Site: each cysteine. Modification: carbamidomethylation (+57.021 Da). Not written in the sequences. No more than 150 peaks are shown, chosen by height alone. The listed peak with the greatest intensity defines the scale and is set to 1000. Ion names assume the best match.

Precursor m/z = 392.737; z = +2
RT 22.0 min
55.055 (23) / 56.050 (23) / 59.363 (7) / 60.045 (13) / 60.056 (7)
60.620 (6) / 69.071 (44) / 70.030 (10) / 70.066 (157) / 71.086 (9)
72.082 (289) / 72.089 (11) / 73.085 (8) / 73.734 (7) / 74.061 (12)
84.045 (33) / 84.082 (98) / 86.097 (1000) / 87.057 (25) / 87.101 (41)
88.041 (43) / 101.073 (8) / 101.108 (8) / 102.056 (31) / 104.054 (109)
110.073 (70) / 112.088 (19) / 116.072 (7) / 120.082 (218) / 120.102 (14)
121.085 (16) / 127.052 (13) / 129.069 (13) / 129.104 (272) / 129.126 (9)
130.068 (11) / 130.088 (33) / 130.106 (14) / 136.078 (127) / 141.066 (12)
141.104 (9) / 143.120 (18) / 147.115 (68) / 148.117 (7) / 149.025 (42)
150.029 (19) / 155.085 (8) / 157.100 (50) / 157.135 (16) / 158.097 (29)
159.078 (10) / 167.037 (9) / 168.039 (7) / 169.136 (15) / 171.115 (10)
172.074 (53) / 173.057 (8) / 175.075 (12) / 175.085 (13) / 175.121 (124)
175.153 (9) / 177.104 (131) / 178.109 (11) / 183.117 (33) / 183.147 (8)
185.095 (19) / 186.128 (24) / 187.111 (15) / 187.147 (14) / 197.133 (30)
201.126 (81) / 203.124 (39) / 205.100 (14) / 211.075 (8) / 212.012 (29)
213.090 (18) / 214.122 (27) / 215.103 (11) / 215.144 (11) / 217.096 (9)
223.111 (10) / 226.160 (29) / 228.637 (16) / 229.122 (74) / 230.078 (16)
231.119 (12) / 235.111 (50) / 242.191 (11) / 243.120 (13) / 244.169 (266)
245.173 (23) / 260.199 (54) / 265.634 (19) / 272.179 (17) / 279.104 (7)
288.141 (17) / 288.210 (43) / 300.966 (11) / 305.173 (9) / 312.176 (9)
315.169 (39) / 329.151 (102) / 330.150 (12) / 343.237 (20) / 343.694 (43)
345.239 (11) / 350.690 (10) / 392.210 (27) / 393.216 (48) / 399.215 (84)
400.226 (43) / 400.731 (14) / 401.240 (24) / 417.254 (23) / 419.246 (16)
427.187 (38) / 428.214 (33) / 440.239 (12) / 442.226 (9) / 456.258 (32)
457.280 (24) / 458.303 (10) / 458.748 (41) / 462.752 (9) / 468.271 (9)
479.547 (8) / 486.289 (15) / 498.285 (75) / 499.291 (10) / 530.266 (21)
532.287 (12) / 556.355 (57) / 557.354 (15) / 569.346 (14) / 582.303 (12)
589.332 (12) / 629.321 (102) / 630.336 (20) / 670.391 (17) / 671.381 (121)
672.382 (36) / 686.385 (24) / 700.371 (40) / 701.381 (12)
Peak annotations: 147.12 (y1); 244.17 (y2); 343.24 (y3); 457.28 (y4); 556.36 (y5); 671.38 (y6); 229.12 (b2); 129.10 (y1-H2O); 130.09 (y1-NH3); 201.13 (a2); 169.14 (int(VP-CO)); 186.13 (int(VN-CO)); 197.13 (int(VP)); 214.12 (int(VN)); 329.15 (int(DVN)); 70.07 (immonium P); 72.08 (immonium V); 84.08 (immonium K-NH3); 86.10 (immonium L/I); 87.06 (immonium N); 88.04 (immonium D); 101.11 (immonium K); 73.09 (immonium V iso1); 87.10 (immonium L/I iso1); 148.12 (y1 iso1); 245.17 (y2 iso1); 557.35 (y5 iso1); 672.38 (y6 iso1)
First choice: IDVNVPK
Confidence in the match: 99%
Alternatives: nothing close
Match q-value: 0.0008
From protein: Protein AHNAK2 (AHNAK2, Q8IVF2)
Organism: Homo sapiens
Order not shown by the fragments: none

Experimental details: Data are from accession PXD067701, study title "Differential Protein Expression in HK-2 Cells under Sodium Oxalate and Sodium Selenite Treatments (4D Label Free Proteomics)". Organism of origin: Homo sapiens. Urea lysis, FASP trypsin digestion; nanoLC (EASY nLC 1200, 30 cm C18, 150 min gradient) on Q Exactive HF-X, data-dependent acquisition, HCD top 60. The protease used was trypsin. Fragmentation method: HCD.